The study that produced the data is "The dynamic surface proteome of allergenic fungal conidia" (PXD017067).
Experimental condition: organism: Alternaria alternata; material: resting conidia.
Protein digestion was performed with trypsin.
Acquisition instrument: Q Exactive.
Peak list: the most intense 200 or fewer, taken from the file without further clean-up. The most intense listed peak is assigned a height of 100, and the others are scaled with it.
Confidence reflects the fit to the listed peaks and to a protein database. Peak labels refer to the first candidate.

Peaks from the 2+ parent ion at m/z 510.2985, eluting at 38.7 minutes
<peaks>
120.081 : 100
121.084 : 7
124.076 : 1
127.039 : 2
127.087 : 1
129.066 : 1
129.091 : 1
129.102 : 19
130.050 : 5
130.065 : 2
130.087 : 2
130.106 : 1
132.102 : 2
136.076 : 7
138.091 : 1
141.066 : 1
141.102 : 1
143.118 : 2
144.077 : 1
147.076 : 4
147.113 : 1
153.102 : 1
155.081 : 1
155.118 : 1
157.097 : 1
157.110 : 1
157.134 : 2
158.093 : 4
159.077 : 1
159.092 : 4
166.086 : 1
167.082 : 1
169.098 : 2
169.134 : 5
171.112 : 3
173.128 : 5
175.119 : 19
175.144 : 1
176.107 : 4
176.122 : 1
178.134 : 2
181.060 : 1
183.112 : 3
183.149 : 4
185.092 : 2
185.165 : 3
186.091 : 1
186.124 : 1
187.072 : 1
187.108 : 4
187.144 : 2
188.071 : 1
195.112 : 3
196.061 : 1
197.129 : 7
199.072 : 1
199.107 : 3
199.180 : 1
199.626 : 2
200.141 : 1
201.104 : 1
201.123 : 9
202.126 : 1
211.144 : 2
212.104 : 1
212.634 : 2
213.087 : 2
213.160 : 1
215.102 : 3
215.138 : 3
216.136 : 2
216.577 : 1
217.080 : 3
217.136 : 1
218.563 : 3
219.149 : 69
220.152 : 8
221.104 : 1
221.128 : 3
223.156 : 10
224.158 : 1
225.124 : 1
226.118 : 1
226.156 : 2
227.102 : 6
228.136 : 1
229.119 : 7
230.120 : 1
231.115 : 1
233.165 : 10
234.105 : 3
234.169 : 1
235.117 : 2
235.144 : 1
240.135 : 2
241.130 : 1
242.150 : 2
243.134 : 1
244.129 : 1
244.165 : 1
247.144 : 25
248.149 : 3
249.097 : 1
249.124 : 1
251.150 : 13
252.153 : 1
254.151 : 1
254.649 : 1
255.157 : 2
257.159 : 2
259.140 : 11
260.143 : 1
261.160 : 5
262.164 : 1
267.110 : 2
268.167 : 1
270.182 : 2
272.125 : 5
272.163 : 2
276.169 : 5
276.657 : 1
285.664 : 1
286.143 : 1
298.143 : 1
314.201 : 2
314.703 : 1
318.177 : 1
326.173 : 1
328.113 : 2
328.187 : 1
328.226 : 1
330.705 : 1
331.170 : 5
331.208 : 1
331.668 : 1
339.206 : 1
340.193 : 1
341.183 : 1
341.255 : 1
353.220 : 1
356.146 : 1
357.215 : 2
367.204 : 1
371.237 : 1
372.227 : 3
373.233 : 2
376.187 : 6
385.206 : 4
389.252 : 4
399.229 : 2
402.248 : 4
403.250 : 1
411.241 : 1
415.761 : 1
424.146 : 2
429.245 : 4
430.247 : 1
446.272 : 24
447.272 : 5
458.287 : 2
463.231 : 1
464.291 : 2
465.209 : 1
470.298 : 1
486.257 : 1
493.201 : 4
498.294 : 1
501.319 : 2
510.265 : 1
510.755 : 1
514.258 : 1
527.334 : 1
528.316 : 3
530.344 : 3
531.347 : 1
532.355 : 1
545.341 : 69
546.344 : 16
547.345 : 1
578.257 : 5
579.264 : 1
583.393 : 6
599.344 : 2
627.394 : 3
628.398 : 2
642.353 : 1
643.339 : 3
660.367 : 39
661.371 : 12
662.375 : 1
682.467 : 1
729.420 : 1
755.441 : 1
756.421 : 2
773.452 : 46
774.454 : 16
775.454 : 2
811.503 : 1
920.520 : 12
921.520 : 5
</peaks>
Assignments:
175.119  y1
276.169  y2
389.252  y3
446.272  y4
545.341  y5
660.367  y6
773.452  y7
920.520  y8
247.144  b2
157.110  y1-H2O
158.093  y1-NH3
259.140  y2-NH3
371.237  y3-H2O
372.227  y3-NH3
429.245  y4-NH3
527.334  y5-H2O
528.316  y5-NH3
642.353  y6-H2O
643.339  y6-NH3
755.441  y7-H2O
756.421  y7-NH3
219.149  a2
129.102  int. VG-CO
143.118  int. GL-CO
157.097  int. VG
171.112  int. GL
187.108  int. DV-CO
187.144  int. LT-CO
197.129  int. LT-H2O
201.123  int. LD-CO
215.102  int. DV
215.138  int. LT
229.119  int. LD
233.165  int. FL-CO
254.151  int. GLT-H2O
261.160  int. FL
270.182  int. VGL
272.125  int. DVG
272.163  int. GLT
328.187  int. LDV
376.187  int. FLD
385.206  int. LDVG
120.081  F immonium
121.084  F immonium isotope
176.122  y1 isotope
202.126  int. LD-CO isotope
220.152  a2 isotope
230.120  int. LD isotope
234.169  int. FL-CO isotope
248.149  b2 isotope
260.143  y2-NH3 isotope
262.164  int. FL isotope
430.247  y4-NH3 isotope
447.272  y4 isotope
546.344  y5 isotope
547.345  y5 2nd isotope
661.371  y6 isotope
662.375  y6 2nd isotope
774.454  y7 isotope
775.454  y7 2nd isotope
921.520  y8 isotope
Sequence: VFLDVGLTR - 99%
PTMs: none
Molecular formula: C47H78N12O13
Backbone bonds with an ion: 8 of 8
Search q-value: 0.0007
Source protein: 60S ribosomal protein (AA0117_g7267, A0A177DFZ5)
Location: 147-155
Precursor neutral mass: 1018.582 Da
Order taken from the database: none